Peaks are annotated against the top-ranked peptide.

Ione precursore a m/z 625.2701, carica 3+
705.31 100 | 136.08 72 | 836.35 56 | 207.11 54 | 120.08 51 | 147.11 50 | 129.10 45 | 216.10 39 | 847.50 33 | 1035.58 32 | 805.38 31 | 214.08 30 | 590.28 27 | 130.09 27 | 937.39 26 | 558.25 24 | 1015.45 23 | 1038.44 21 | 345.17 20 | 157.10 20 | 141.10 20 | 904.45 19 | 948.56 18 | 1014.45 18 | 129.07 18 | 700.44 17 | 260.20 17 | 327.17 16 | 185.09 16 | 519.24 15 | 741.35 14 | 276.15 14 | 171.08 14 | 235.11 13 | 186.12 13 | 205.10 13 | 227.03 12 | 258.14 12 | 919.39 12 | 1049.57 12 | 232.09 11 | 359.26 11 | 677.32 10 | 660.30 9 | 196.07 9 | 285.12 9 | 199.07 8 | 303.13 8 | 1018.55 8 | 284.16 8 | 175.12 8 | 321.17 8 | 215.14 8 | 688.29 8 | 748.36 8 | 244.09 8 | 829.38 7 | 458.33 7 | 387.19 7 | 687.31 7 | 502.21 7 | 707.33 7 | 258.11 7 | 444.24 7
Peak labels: 147.11 y1 +K; 276.15 y2 +E; 519.24 y4 +NE; 590.28 y5 +A; 937.39 y8 +TMD; 186.12 b1 +(+57.02)-K; 558.25 b4 +QED; 705.31 b5 +F; 836.35 b6 +M; 1038.44 b8 +TT; 129.10 y1-H2O; 130.09 y1-NH3; 258.14 y2-H2O; 387.19 y3-H2O; 502.21 y4-NH3; 687.31 b5-H2O; 688.29 b5-NH3; 919.39 b7-H2O; 120.08 F immonium
Candidate peptides:
1. (+57.02)-KQEDFMTTMDANEEK, 85%
2. K(+57.02)QEDFMTTMDANEEK, 5%
These differ only in where the modification sits.
Chemical formula: C76H120N20O31S2
Theoretical neutral mass: 1872.7870 Da
Mass error: +0.8 ppm
Explained intensity: 41%
Backbone bonds with an ion: 10 of 14
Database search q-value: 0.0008
Protein match: Spectrin beta chain, non-erythrocytic 1 (SPTBN1, Q01082)
Residues: 1210-1224
Species: Homo sapiens
Order taken from the database: Q2-D4, M9-D10, N12-E13

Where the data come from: The analysed material came from Homo sapiens. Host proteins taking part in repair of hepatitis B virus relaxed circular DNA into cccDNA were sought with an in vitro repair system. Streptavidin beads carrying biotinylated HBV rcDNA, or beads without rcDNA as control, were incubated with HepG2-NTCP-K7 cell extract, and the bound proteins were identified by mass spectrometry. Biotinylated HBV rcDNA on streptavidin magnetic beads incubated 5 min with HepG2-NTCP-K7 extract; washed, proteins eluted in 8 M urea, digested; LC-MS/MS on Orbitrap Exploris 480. Conditions of this sample: strain: HepG2-NTCP-K7; material: cell extract; time: 5 min; extract: streptavidin bead pull-down, urea elution. Digestion was done with trypsin. Instrument: Orbitrap Exploris 480, HCD.